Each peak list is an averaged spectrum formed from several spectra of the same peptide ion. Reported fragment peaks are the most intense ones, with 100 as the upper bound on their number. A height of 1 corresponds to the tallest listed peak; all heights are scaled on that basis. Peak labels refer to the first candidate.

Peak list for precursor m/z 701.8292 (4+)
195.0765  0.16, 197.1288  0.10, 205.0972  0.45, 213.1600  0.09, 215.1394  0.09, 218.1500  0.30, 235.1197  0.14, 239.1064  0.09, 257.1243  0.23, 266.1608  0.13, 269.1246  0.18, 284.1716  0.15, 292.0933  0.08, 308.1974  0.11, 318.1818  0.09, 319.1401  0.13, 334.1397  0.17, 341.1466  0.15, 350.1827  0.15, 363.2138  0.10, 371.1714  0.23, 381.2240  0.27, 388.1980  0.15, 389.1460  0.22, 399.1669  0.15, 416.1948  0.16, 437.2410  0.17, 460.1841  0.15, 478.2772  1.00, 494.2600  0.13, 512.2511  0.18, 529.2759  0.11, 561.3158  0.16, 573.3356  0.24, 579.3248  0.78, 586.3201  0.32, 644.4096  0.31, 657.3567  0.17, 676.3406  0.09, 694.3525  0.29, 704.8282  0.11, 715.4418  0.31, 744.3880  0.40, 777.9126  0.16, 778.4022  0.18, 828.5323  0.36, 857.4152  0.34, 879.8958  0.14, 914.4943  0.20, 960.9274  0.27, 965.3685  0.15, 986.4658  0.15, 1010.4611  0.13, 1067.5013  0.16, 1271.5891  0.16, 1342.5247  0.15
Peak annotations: 284.17 is y2; 381.22 is y3; 478.28 is y4; 579.32 is y5; 694.35 is y6; 857.42 is y7; 1271.59 is y11; 704.83 is y12^2; 960.93 is y16^2; 1010.46 is y17^2; 257.12 is b3; 266.16 is y2-H2O; 363.21 is y3-H2O; 561.32 is y5-H2O; 676.34 is y6-H2O; 269.12 is int PNG; 318.18 is int GFL; 319.14 is int NGF; 416.19 is int PNGF; 529.28 is int PNGFL
Candidate sequences:
1) AANPNGFLVYFSDHGEEVYDTPPHK	high
PTMs: none | Elemental formula: C128H178N32O40 | Protein: Phosphoethanolamine transferase EptC (eptC, P0CB39) | Species: Escherichia coli | Order taken from the database: A1-N3, P4-L8, Y10-D13, G15-V18, H24-K25

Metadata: Sample species: Escherichia coli. Acquired with HCD fragmentation.